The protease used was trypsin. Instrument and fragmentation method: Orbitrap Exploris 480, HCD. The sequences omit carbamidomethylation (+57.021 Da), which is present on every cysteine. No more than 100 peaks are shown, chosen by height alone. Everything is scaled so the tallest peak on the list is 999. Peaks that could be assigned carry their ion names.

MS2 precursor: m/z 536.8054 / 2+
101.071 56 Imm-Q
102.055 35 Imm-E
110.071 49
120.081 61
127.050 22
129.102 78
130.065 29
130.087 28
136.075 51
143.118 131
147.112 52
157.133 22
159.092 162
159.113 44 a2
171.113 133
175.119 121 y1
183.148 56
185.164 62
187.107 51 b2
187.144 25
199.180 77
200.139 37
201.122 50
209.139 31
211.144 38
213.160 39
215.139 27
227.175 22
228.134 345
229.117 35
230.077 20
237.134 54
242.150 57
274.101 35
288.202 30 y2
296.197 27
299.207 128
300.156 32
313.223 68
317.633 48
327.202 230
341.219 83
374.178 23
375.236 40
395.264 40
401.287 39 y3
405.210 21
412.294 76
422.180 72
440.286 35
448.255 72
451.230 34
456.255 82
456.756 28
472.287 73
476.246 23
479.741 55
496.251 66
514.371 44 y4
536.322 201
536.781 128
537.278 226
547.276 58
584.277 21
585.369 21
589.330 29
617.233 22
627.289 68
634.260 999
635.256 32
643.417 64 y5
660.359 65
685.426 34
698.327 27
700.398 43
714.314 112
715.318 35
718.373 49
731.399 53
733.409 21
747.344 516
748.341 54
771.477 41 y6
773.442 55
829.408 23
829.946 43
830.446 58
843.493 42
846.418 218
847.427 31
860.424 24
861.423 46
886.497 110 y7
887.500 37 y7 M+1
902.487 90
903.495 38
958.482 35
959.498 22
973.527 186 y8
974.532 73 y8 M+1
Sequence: VSDQEILIR, probability 90%
Monoisotopic mass: 1071.5924 Da
Precursor mass error: +3.6 ppm
Share of listed intensity explained: 12%
Precursor neutral mass: 1071.596 Da
Order taken from the database: none
Another precursor seems to contribute: GGLVLPDCSR (2+, m/z 537.27): b3 228.13, b4 327.20, y3 422.18, b5 440.29, y5 634.26, y6 747.34, y7 846.42, y8 959.50